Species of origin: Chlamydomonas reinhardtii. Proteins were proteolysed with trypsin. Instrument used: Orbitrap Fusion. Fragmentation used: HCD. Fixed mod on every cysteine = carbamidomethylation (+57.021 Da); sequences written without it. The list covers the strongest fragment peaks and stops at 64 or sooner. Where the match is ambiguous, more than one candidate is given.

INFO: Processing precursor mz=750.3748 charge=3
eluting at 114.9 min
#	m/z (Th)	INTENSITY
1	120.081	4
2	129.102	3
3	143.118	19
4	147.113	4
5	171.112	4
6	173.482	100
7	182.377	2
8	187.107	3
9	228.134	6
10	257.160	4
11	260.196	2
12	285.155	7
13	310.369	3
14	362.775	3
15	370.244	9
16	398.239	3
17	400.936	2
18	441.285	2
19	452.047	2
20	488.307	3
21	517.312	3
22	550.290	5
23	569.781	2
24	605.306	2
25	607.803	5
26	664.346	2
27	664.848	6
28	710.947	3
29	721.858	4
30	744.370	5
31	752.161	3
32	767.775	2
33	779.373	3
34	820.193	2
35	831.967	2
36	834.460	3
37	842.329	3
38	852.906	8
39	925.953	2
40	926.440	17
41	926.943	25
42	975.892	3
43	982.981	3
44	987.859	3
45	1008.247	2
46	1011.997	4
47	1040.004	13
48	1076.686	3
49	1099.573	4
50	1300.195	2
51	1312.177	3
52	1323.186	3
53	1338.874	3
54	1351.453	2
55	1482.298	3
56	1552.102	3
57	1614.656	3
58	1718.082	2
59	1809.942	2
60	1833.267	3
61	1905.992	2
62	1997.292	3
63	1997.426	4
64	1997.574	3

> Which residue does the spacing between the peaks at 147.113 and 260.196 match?
The difference is 113.083, which corresponds to leucine or isoleucine (L/I), residue mass 113.084.

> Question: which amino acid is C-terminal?
Lysine [K].

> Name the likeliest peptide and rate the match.
GLGGIFFDDLN[Deamidated]DRNPEDILK
Certainty: near certain
Also possible: -

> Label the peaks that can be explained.
  120.08 immonium F
  129.10 y1-H2O
  143.12 a2
  147.11 y1
  171.11 b2
  228.13 b3
  257.16 a4
  260.20 y2
  285.16 b4
  370.24 a5
  398.24 b5
  488.31 y4
  550.29 y9++
  607.80 y10++
  664.35 y11++
  721.86 y12++
  744.37 parent-H2O+++
  779.37 y13++
  852.91 y14++
  926.44 y15++
  926.94 y15++ isotope
  982.98 y16++
  1040.00 y18++
  1099.57 y9

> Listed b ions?
b2, b3, b4 and b5.

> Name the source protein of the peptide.
coproporphyrinogen oxidase (Cpx1, Q9S7V1), residues 246 to 265.

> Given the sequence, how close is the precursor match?
The calculated m/z comes out at 750.3743, for an error of +0.6 ppm.

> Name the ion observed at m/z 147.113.
The ion y1 gives the peak at m/z 147.113; it corresponds to the last residue (K), charge 1+.